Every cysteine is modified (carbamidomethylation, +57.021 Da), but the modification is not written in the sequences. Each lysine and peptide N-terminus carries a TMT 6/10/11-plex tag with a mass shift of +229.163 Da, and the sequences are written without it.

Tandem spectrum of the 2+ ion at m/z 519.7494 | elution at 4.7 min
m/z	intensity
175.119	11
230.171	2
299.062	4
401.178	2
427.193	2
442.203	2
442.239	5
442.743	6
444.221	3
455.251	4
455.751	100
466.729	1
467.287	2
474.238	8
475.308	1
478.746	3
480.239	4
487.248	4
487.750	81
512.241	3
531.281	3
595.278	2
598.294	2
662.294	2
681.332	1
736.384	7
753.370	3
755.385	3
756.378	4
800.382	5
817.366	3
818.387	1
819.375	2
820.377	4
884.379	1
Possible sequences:
1. M(+15.99)AM(+15.99)PGDR: 90%
Elemental formula: C38[13C]4H72N11[15N]O14S2; Precursor mass error: +0.5 ppm; Share of listed intensity explained: 39%; Species: Chlamydomonas reinhardtii
Peak labels:
| m/z | ion |
|---|---|
| 175.12 | y1 |
| 230.17 | cleaved tag |
| 427.19 | y4-17 |
| 444.22 | y4 |
| 487.75 | parent-64^2+ |
| 531.28 | b3-64 |
| 595.28 | b3 |
| 598.29 | y6-64 |
| 662.29 | y6 |
| 800.38 | b6-64 |

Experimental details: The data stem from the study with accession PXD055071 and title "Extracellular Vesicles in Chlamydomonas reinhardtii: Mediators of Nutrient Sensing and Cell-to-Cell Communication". Source species: Chlamydomonas reinhardtii. Sample details: material: extracellular vesicles from culture medium. Digested with trypsin. Fragmentation by HCD; spectra measured on Orbitrap Fusion.